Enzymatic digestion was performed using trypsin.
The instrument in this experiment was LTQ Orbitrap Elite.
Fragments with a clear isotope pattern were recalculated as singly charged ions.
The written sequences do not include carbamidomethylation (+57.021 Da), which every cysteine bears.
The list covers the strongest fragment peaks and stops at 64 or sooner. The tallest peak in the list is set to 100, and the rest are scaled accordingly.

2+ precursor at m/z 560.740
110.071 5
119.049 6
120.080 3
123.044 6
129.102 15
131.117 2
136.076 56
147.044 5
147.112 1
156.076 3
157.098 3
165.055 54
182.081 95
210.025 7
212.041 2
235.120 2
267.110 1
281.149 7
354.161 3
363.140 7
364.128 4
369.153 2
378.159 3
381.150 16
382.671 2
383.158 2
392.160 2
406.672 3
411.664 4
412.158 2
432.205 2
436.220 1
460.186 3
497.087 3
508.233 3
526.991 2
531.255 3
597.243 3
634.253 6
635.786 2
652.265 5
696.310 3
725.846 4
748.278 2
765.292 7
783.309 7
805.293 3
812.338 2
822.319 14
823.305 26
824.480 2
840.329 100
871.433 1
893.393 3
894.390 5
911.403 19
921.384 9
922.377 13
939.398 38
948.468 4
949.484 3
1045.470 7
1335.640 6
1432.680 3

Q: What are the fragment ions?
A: 182.081 (y1+), 281.149 (y2+), 381.150 (b3+), 652.265 (b6+), 783.309 (b7+), 392.160 (b7++), 840.329 (b8+), 939.398 (b9+), 363.140 (b3-H2O+), 364.128 (b3-NH3+), 634.253 (b6-H2O+), 765.292 (b7-H2O+), 822.319 (b8-H2O+), 823.305 (b8-NH3+), 411.664 (b8-H2O++), 412.158 (b8-NH3++), 921.384 (b9-H2O+), 922.377 (b9-NH3+), 812.338 (a8+), 911.403 (a9+), 129.102 (int. GV-CO), 157.098 (int. GV), 235.120 (int. HP), 460.186 (int. PSSMG), 110.071 (H immonium), 136.076 (Y immonium)

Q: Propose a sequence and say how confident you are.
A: QDHPSSMGVY
ID confidence: confident

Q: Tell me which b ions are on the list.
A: b3, b6, b7, b8 and b9.

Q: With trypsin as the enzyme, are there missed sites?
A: No missed cleavages.